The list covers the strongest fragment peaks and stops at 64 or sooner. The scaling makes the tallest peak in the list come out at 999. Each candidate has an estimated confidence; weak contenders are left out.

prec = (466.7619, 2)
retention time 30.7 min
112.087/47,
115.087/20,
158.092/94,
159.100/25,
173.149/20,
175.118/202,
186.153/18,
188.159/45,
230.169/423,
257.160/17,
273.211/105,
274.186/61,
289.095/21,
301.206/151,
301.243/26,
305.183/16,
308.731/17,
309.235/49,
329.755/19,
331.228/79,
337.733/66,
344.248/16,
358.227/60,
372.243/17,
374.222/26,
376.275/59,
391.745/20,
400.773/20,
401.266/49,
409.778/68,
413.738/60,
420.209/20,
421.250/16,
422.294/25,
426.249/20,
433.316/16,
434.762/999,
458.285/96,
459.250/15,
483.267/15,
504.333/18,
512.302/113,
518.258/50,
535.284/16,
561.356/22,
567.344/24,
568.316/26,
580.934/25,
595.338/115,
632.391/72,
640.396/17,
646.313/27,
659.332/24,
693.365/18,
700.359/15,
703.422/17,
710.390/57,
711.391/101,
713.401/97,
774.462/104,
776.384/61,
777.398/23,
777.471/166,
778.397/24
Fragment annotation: {"precursor-CH4SO++": 434.76, "cleaved tag": 230.17, "y1": 175.12, "b1": 301.21, "b5-CH4SO": 595.34, "b4": 512.30, "a1": 273.21, "y1-NH3": 158.09, "y2": 274.19, "b2": 358.23, "Imm-R-NH3": 112.09, "y6-CH4SO": 568.32, "b5": 659.33, "y2-NH3": 257.16}
Shortlist:
* [+229.1629]-AGPGM[+15.9949]VR [confident, 98%]
Mods: a TMT 6/10/11-plex tag on the N-terminus and oxidation on M5
Chemical formula: C36[13C]4H70N11[15N]O11S
Error: -2.1 ppm
Explained intensity: 56%
Cleavages seen: 5 of 6
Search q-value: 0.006
Species: Mus musculus
Order not fixed by the main ion series: P3-G4

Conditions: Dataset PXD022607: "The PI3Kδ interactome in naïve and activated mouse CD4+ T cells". The sample analysed here came from Mus musculus. The sample: material: CD4+ T cell blasts; extract: streptavidin affinity purification; mixed: p110δ-AviTag vs control pull-down, unstimulated vs TCR-stimulated. The protease used was trypsin. Setup: Q Exactive Plus, HCD.